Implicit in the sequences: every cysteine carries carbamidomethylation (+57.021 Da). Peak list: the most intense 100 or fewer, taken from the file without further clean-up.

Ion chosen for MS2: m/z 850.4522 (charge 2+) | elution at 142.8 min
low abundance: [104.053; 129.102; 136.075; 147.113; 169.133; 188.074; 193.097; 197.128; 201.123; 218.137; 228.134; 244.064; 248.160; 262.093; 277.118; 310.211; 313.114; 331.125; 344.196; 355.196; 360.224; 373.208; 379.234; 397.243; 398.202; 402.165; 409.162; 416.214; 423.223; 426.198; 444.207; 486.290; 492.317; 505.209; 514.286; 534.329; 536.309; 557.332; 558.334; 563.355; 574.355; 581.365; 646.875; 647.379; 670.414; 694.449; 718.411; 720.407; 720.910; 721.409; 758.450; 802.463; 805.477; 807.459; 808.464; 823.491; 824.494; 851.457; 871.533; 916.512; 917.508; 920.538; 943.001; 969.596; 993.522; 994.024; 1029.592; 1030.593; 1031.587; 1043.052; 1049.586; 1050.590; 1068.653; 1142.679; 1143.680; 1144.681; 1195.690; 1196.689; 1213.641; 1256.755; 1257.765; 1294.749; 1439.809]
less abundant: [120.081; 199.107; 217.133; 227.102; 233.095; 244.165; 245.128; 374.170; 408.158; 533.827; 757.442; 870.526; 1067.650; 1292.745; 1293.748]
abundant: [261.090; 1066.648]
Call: MEFPEPVISIAIEPK - 99%
Calculated monoisotopic mass: 1698.8902 Da
Precursor error: -0.2 ppm
Backbone bonds with an ion: 13 of 14
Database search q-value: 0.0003
Precursor neutral mass: 1698.890 Da
Order not fixed by the main ion series: M1-E2
Interpreted peaks:
ion	m/z
imm M	104.053
imm F	120.081
y1-H2O	129.102
y1	147.113
internal PV-CO	169.133
internal PV	197.128
internal PE-CO	199.107
internal IS	201.123
internal FP-CO	217.133
internal FP-CO M+1	218.137
internal PE	227.102
a2	233.095
y2	244.165
internal FP	245.128
b2	261.090
b2 M+1	262.093
internal EF	277.118
internal PVI	310.211
y3-H2O	355.196
y3	373.208
internal EFP	374.170
internal PVIS	397.243
b3	408.158
b3 M+1	409.162
internal PEPV	423.223
y4	486.290
b4	505.209
y10 2+	533.827
y10 2+ M+1	534.329
internal PEPVI	536.309
y5	557.332
y5 M+1	558.334
internal PVISIA	581.365
y12 2+	646.875
y12 2+ M+1	647.379
y6	670.414
y13 2+	720.407
y13 2+ M+1	720.910
y13 2+ M+2	721.409
y7	757.442
y7 M+1	758.450
y8	870.526
y8 M+1	871.533
y9	969.596
y10	1066.648
y10 M+1	1067.650
y10 M+2	1068.653
y11	1195.690
y11 M+1	1196.689
y12	1292.745
y12 M+1	1293.748
y12 M+2	1294.749
y13	1439.809

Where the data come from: Experimental condition: organism: microbial mat metagenome (Epsilon- and Gammaproteobacteria); material: filamentous microbial biofilm; setting: shallow-water marine gas vent, about 3 m depth; extract: total protein, Laemmli buffer and urea, in-gel trypsin digest; method: label-free nanoLC-MS/MS, C18, Q Exactive HF, data-dependent acquisition. Proteins were cut into peptides with trypsin.